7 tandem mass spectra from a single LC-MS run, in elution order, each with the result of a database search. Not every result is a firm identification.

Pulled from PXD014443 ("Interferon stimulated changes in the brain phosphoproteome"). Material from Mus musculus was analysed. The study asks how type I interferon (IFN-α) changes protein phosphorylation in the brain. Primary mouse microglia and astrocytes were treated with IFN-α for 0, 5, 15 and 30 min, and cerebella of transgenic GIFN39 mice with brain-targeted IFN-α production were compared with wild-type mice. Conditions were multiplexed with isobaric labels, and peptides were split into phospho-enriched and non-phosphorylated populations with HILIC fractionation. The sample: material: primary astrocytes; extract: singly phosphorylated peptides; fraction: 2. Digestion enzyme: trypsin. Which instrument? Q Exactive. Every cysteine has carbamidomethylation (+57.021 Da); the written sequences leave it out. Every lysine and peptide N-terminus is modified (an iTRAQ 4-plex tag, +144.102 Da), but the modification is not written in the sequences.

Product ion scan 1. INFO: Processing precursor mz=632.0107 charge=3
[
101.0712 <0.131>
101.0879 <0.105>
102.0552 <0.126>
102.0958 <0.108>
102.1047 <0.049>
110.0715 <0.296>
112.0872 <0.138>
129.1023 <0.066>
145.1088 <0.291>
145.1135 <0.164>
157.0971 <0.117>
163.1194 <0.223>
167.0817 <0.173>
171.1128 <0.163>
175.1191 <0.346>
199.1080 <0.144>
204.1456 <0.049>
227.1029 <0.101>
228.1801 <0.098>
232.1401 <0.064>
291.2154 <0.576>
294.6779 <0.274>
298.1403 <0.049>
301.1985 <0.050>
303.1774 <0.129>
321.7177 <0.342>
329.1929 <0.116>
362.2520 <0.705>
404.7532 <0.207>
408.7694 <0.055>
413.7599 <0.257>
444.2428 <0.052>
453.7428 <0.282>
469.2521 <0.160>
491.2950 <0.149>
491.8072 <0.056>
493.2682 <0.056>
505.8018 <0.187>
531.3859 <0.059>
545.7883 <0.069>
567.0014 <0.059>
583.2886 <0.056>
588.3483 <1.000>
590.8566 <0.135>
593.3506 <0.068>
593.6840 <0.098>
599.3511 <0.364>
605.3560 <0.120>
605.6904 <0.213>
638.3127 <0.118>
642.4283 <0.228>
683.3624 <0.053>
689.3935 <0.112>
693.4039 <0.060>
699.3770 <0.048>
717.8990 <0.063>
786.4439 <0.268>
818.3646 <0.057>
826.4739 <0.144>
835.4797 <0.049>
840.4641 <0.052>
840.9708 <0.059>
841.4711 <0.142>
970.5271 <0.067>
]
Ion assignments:
291.2154	y1
362.2520	y2
491.2950	y3
588.3483	y4
294.6779	y4²⁺
689.3935	y5
786.4439	y6
970.5271	y8
642.4283	b3-H3PO4
321.7177	b3-H3PO4²⁺
413.7599	b5-H3PO4²⁺
453.7428	b5-H2O²⁺
505.8018	b7-H3PO4²⁺
545.7883	b7-H2O²⁺
717.8990	b11-H3PO4²⁺
599.3511	p-H3PO4³⁺
171.1128	int(PT-CO)
199.1080	int(PT)
227.1029	int(PE)
298.1403	int(PEA)
102.0552	imm E
112.0872	imm R-NH3
145.1088	whole tag
Candidates:
1) KRS(+79.97)PSPSPTPEAK, highly likely, 95%
Calculated monoisotopic mass: 1893.0086 Da; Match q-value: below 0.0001; Order not shown by the fragments: K1-S5, P6-S7

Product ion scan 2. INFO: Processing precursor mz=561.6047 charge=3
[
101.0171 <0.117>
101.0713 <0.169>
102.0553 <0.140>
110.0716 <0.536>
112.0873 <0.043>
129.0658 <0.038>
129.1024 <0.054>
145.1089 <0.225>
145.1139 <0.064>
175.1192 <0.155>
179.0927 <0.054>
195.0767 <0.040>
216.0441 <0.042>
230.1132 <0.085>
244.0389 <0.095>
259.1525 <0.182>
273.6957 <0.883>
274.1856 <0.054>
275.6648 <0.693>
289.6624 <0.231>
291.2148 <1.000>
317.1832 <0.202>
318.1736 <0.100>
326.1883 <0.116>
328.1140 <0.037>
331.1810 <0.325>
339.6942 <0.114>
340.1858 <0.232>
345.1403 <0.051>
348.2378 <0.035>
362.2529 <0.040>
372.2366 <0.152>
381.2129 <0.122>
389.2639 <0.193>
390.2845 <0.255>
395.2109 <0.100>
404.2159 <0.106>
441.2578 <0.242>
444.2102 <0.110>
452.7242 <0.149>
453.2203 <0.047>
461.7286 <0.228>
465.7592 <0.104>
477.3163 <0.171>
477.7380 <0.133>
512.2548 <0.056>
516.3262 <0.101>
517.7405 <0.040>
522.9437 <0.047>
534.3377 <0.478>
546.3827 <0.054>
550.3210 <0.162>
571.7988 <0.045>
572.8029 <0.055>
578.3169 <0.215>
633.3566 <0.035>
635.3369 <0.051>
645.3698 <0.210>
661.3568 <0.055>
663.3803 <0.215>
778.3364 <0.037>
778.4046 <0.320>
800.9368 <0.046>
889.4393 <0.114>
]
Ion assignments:
291.2148	y1
390.2845	y2
477.3163	y3
534.3377	y4
663.3803	y5
778.4046	y6
259.1525	b1
372.2366	b2
274.1856	y1-NH3
516.3262	y4-H2O
645.3698	y5-H2O
889.4393	y7-NH3
441.2578	b3-H3PO4
578.3169	b4-H3PO4
289.6624	b4-H3PO4²⁺
340.1858	b5-H3PO4²⁺
404.2159	b6-H3PO4²⁺
461.7286	b7-H3PO4²⁺
230.1132	int(TQ)
345.1403	int(TQD)
101.0713	imm Q
102.0553	imm E
110.0716	imm H
145.1089	whole tag
Candidates:
1) NLS(+79.97)HTQDEGSVK, almost certain, 99%
Calculated monoisotopic mass: 1681.7916 Da; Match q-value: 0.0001; Order not shown by the fragments: S3-Q6

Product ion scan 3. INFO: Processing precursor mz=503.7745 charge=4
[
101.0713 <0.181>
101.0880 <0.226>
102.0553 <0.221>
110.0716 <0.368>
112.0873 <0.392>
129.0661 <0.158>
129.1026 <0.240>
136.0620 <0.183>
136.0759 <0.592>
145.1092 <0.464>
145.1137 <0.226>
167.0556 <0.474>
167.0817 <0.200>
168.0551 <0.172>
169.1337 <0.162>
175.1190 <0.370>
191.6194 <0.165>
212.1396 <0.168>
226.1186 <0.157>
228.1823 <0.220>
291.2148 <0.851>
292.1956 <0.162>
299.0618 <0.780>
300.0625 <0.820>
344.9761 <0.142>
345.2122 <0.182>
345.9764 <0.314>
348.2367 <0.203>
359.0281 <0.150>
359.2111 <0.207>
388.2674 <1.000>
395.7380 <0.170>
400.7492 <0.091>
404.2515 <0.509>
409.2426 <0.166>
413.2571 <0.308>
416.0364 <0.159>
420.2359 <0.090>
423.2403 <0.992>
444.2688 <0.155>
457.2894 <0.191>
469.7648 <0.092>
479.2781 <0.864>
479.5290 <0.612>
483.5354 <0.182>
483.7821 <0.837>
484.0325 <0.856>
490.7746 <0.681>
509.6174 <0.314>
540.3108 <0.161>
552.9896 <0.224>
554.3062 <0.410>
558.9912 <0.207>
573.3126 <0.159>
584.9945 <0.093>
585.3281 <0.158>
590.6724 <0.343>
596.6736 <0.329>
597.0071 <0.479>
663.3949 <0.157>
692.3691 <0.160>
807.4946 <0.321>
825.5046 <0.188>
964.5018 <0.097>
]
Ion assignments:
291.2148	y1
388.2674	y2
359.2111	b4²⁺
423.2403	b5²⁺
554.3062	b7²⁺
457.2894	y3-H3PO4
807.4946	y6-H3PO4
404.2515	y6-H3PO4²⁺
479.2781	p-H3PO4⁴⁺
101.0713	imm Q
102.0553	imm E
112.0873	imm R-NH3
136.0759	imm Y
145.1092	whole tag
479.5290	p-H3PO4⁴⁺ iso1
Candidates:
1) NGKEQYVPPRS(+79.97)PK, highly likely, 85%
2) NGKEQY(+79.97)VPPRSPK, less likely, 15%
Calculated monoisotopic mass: 2011.0617 Da; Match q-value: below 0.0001; Order not shown by the fragments: N1-E4, Y6-V7, P8-S11

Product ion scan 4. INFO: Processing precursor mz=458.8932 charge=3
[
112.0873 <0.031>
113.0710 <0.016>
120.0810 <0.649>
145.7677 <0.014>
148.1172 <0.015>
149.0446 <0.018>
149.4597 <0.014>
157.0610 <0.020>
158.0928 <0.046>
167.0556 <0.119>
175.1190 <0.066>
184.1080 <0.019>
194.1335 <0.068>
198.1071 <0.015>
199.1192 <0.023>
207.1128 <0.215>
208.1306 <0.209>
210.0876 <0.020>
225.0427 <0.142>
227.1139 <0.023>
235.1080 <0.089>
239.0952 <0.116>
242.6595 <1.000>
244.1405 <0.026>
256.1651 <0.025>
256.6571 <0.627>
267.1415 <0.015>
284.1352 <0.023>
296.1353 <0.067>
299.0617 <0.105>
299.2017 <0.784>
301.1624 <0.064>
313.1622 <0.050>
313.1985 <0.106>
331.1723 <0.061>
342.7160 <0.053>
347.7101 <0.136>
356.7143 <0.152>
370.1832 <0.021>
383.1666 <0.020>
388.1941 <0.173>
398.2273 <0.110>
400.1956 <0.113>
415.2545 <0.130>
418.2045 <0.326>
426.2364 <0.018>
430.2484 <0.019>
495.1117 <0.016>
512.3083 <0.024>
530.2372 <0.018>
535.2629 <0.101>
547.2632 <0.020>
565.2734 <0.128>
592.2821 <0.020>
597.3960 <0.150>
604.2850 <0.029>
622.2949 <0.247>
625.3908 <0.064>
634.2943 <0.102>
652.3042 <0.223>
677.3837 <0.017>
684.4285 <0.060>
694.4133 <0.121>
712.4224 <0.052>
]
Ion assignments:
175.1190	y1
415.2545	b3
208.1306	b3²⁺
512.3083	b4
256.6571	b4²⁺
625.3908	b5
313.1985	b5²⁺
712.4224	b6
356.7143	b6²⁺
430.2484	b7²⁺
158.0928	y1-NH3
244.1405	y2-H3PO4
331.1723	y3-H3PO4
418.2045	y4-H3PO4
565.2734	y5-H3PO4
652.3042	y6-H3PO4
398.2273	b3-NH3
694.4133	b6-H2O
347.7101	b6-H2O²⁺
597.3960	a5
684.4285	a6
426.2364	p-H3PO4³⁺
207.1128	int(SF-CO)
235.1080	int(SF)
112.0873	imm R-NH3
120.0810	imm F
Candidates:
1) RGGPISFSSS(+79.97)R, more likely than not, 80%
2) RGGPISFSS(+79.97)SR, less likely, 15%

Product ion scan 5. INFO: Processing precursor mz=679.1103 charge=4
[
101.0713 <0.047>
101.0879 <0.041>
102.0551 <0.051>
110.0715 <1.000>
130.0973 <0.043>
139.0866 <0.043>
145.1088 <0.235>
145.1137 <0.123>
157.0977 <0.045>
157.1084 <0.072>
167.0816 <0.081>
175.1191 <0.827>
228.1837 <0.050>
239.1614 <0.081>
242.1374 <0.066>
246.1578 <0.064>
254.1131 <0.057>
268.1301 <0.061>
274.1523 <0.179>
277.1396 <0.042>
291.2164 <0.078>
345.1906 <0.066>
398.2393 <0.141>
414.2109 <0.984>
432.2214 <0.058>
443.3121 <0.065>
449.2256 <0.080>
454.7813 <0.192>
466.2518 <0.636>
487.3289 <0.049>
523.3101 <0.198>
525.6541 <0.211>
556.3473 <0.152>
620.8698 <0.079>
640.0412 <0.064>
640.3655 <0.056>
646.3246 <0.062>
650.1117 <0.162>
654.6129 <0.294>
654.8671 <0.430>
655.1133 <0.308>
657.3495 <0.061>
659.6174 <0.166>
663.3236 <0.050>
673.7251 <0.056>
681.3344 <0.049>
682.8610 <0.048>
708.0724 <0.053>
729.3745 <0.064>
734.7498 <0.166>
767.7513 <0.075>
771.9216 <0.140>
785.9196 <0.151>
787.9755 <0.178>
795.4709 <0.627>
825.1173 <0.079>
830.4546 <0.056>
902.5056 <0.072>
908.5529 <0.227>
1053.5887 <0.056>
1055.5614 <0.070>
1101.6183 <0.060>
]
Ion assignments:
175.1191	y1
466.2518	y4
795.4709	y6
398.2393	y6²⁺
908.5529	y7
454.7813	y7²⁺
523.3101	y8²⁺
787.9755	y12²⁺
525.6541	y12³⁺
902.5056	y14²⁺
1101.6183	y18²⁺
734.7498	y18³⁺
274.1523	b1
345.1906	b2
157.1084	y1-H2O
449.2256	y4-NH3
414.2109	b3-H3PO4
657.3495	b10-H3PO4²⁺
729.3745	b12-H3PO4²⁺
785.9196	b13-H3PO4²⁺
246.1578	a1
654.6129	p-H3PO4⁴⁺
443.3121	int(LGK)
102.0551	imm E
110.0715	imm H
145.1088	whole tag
654.8671	p-H3PO4⁴⁺ iso1
655.1133	p-H3PO4⁴⁺ iso2
Candidates:
1) EAS(+79.97)PSTLNDKSGLHLGKPGHR, more likely than not, 65%
2) EASPS(+79.97)TLNDKSGLHLGKPGHR, less likely, 25%
3) EASPST(+79.97)LNDKSGLHLGKPGHR, less likely, 10%

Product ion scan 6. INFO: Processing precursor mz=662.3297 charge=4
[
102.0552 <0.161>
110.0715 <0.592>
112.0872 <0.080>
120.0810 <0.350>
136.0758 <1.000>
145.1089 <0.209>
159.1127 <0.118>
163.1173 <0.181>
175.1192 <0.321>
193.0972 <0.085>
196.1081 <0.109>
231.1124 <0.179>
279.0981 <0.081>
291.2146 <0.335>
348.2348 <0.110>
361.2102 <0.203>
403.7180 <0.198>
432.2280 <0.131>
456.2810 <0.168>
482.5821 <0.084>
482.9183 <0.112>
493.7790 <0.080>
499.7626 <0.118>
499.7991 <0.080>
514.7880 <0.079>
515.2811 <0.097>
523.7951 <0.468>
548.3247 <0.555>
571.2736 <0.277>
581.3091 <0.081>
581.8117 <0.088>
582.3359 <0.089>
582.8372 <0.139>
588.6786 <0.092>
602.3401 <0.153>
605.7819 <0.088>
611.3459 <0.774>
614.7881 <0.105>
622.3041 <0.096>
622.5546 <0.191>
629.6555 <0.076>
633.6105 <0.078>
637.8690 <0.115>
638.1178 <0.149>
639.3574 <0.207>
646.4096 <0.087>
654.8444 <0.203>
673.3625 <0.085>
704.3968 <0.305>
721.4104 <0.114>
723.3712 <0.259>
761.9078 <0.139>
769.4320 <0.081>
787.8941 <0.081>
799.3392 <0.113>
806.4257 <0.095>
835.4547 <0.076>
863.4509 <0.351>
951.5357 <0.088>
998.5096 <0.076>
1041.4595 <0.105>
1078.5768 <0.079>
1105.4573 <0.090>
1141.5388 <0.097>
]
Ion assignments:
291.2146	y1
582.3359	y4
639.3574	y5
456.2810	y6²⁺
499.7991	y7²⁺
548.3247	y8²⁺
602.3401	b4
806.4257	b6
403.7180	b6²⁺
863.4509	b7
432.2280	b7²⁺
1141.5388	b9
571.2736	b9²⁺
614.7881	b10²⁺
582.8372	y9-H3PO4²⁺
611.3459	y10-H3PO4²⁺
704.3968	y12-H3PO4²⁺
761.9078	y13-H3PO4²⁺
605.7819	b10-H2O²⁺
835.4547	a7
279.0981	int(YD)
102.0552	imm E
112.0872	imm R-NH3
120.0810	imm F
136.0758	imm Y
145.1089	whole tag
Candidates:
1) RAETFGGYDSVGS(+79.97)PSKGGSFK, highly likely, 95%
Calculated monoisotopic mass: 2645.2852 Da; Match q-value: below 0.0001; Order not shown by the fragments: R1-T4, F5-G6, Y8-D9, V11-S13, G18-F20

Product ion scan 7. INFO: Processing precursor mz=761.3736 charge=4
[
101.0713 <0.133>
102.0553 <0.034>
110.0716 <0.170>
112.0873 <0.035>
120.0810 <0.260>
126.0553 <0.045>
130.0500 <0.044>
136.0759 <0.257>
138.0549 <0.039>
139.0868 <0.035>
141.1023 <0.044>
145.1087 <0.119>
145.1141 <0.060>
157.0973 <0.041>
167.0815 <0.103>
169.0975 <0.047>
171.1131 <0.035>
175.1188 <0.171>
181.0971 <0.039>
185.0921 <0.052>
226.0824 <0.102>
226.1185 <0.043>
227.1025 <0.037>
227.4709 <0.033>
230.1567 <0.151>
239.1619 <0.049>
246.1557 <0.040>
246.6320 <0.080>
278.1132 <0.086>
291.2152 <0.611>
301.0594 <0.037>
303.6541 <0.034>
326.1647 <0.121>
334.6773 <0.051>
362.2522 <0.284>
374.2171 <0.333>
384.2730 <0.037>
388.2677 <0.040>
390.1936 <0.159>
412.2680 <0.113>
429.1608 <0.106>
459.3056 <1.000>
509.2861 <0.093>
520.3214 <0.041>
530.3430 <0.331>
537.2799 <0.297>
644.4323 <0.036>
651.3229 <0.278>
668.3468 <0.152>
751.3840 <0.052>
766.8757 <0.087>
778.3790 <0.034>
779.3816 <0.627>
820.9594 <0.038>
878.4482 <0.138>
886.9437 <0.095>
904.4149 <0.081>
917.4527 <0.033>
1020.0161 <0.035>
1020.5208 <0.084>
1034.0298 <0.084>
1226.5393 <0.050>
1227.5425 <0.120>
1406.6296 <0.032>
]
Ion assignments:
291.2152	y1
362.2522	y2
459.3056	y3
230.1567	y3²⁺
530.3430	y4
246.1557	b1
374.2171	b2
537.2799	b3
651.3229	b4
779.3816	b5
878.4482	b6
917.4527	y15-H2O²⁺
1034.0298	y18-H3PO4²⁺
509.2861	a3
751.3840	a5
141.1023	int(AP-CO)
157.0973	int(PS-CO)
167.0815	int(PS-H2O)
169.0975	int(AP)
185.0921	int(PS)
226.1185	int(PQ)
278.1132	int(YN)
429.1608	int(PSED)
101.0713	imm Q
102.0553	imm E
112.0873	imm R-NH3
120.0810	imm F
136.0759	imm Y
145.1087	whole tag
Candidates:
1) TQYNQVPSEDFERAPQS(+79.97)PTLAPAK, about even, 60%
2) TQYNQVPSEDFERAPQSPT(+79.97)LAPAK, less likely, 20%
3) TQYNQVPS(+79.97)EDFERAPQSPTLAPAK, less likely, 10%